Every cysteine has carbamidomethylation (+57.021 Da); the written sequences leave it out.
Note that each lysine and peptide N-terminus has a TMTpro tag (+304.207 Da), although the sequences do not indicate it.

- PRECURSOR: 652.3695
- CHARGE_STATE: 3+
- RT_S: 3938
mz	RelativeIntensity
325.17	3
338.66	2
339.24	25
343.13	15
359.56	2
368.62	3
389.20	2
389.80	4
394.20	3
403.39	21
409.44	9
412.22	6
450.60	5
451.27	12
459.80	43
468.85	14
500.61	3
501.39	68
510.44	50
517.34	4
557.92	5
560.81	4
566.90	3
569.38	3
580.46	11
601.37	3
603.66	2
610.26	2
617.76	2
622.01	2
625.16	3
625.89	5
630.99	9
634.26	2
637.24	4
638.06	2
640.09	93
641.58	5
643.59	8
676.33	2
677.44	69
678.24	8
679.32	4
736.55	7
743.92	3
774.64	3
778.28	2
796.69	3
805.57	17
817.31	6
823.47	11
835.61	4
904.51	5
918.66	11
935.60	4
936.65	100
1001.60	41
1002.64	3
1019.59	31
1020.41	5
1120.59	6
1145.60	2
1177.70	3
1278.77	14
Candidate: SSASVSLPSGTPEK
Match confidence: 0.99
Not ruled out: none
Mods: only the fixed ones | Elemental formula: C72[13C]14H145N17[15N]4O29 | Monoisotopic mass: 1954.0868 Da | Mass error: -0.1 ppm | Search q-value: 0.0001 | Protein match: Uncharacterized protein (Q99PL9) | Protein positions: 15-28
Peak labels:
936.65,b7
640.09,b11^2
677.44,y3
501.39,y7-H2O^2
510.44,y7^2
459.80,b7-H2O^2
1019.59,y7
339.24,y3^2
805.57,b6-H2O
1278.77,b11
468.85,b7^2
451.27,y1 or a2
823.47,b6
580.46,y2
918.66,b7-H2O
630.99,b11-H2O^2
678.24,y3 isotope
736.55,b5
1120.59,b9
1020.41,y7 isotope
904.51,y6-H2O
517.34,b8^2
389.80,y4^2
835.61,y5
637.24,b4
560.81,b9^2
1177.70,b10
566.90,y8^2

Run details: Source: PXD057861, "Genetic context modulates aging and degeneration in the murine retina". In terms of species, the sample is from Mus musculus. Recorded for this sample: material: retina; mixed conditions: nine mouse strains at 4, 12 and 18 months, both sexes, plus pooled carrier channel. Peptides were generated by digestion with trypsin. Acquisition: CID on Orbitrap Eclipse. Expect fragment mass errors of up to 0.5 m/z.